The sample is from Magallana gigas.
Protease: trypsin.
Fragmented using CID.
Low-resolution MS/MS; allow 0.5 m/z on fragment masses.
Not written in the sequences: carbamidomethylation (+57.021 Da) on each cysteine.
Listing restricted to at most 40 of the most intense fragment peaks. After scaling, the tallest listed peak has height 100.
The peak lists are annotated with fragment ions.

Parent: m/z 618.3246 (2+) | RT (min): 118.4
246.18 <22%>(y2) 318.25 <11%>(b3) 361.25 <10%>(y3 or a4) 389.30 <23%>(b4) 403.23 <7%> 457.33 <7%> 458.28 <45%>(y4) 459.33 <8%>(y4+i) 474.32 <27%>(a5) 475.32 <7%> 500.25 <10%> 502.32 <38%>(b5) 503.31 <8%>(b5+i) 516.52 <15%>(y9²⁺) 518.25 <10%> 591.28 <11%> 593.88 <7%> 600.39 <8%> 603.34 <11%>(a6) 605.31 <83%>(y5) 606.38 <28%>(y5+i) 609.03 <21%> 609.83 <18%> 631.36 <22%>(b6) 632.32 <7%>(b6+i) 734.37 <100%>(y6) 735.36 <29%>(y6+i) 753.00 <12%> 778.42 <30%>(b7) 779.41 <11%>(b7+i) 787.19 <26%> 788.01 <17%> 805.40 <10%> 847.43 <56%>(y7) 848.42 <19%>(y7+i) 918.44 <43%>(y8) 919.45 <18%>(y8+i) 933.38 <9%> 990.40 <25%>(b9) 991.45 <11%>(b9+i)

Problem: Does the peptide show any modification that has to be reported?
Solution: No, none to report.

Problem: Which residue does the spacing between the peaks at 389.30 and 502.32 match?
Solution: The match is leucine or isoleucine (L/I): gap 113.02, residue mass 113.08.

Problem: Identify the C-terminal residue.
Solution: Arginine [R].

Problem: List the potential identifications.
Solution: FGIALEFPDAR - firm

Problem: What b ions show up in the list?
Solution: b3, b4, b5, b6, b7 and b9.

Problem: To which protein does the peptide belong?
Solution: Tropomodulin (A0A8W8NUX9), residues 365 to 375 (not unique: other genes encoding it, 10).

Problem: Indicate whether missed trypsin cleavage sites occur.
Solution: Count: 0.

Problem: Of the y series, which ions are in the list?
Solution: y2, y4, y5, y6, y7, y8 and y9.